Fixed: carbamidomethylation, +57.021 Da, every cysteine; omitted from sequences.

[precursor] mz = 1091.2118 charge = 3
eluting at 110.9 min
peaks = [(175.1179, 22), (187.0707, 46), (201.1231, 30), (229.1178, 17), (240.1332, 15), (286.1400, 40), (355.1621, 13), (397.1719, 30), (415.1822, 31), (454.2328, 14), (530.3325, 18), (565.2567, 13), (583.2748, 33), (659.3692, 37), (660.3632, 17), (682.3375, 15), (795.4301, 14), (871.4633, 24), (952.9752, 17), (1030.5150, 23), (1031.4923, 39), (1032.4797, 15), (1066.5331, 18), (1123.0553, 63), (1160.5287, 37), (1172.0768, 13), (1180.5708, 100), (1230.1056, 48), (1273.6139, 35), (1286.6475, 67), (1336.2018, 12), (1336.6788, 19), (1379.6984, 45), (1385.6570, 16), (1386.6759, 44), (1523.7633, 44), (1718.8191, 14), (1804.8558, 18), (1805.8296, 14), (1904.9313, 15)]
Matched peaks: 175.12 (y1); 530.33 (y4); 659.37 (y5); 871.46 (y7); 1031.49 (y8); 1160.53 (y9); 1273.61 (y10); 1386.68 (y11); 1523.76 (y12); 1804.86 (y15); 1030.52 (y18²⁺); 1123.06 (y20²⁺); 1180.57 (y21²⁺); 1230.11 (y22²⁺); 1286.65 (y23²⁺); 1336.20 (y24²⁺); 1379.70 (y25²⁺); 229.12 (b2); 286.14 (b3); 415.18 (b4); 1172.08 (y21-NH3²⁺); 397.17 (b4-H2O); 583.27 (b6-H2O); 682.34 (b7-H2O); 795.43 (b8-H2O); 201.12 (a2); 187.07 (int. GE)
First choice: EVGEVSVLVN[Deamidated]NAGVVSGHHLLECPDELIER
Reliability: very likely, 90%
Modified residues: deamidation on N10; Formula: C140H227N39O49S; Calculated monoisotopic mass: 3270.6191 Da; Precursor error: -1.7 ppm; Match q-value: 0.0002; Taxon: Homo sapiens; Measured neutral mass: 3270.614 Da

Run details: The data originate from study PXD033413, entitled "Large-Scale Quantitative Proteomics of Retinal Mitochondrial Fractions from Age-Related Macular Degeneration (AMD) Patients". Taxon: Homo sapiens. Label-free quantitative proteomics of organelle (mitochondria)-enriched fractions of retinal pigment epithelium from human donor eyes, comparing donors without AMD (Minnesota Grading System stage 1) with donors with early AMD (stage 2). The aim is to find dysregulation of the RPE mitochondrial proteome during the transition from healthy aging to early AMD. Conditions of this sample: material: retinal pigment epithelium, organelle-enriched fraction; clinical group: early AMD (Minnesota Grading System stage 2). Peptides were generated by digestion with trypsin. MS/MS acquired on Orbitrap Fusion Lumos.